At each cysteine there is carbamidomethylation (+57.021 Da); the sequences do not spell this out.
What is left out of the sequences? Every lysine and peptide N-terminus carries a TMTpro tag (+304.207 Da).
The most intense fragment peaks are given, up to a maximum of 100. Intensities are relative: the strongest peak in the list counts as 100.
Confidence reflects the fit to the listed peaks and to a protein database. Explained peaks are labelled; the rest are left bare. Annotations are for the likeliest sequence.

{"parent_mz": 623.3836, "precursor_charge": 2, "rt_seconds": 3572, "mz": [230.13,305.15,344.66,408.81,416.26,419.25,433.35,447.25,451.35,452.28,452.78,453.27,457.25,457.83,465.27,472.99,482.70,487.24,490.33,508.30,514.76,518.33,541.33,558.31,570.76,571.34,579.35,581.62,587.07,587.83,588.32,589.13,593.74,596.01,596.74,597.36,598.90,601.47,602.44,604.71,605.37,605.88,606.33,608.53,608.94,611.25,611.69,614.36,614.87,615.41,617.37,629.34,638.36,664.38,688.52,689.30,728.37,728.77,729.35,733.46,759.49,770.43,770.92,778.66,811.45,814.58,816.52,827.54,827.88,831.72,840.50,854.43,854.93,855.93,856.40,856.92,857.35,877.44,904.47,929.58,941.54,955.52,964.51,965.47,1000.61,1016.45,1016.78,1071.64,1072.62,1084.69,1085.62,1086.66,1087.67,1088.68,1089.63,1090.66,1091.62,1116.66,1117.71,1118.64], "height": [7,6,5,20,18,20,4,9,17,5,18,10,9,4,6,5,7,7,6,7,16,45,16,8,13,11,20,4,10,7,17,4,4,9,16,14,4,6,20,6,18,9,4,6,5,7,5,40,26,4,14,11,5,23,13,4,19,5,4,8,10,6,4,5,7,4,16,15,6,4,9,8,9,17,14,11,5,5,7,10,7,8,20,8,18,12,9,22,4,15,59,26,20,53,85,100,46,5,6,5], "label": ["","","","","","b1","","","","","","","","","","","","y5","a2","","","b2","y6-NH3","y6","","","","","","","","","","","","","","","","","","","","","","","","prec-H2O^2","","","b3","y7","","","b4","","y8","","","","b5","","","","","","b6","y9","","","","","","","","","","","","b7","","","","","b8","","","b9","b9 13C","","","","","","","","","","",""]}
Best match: NVVAAGLAAR, secure
Modifications: only the fixed ones | Elemental formula: C48[13C]7H97N15[15N]2O15 | Calculated mass: 1244.7526 Da | Error: +0.1 ppm | Share of listed intensity explained: 22% | Backbone bonds with an ion: 9 of 9 | Source protein: S-adenosylmethionine synthase (metK, A0A291Q450) | Species: Streptomyces formicae | Neutral mass: 1244.753 Da | Order not shown by the fragments: none

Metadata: Species sampled: Streptomyces formicae. Recorded for this sample: material: whole-cell biomass; medium: SFM agar; time: 5 days growth. Proteolysis: trypsin. Fragment spectra were generated by CID and measured on Orbitrap Eclipse. Fragment m/z values are accurate only to about 0.5.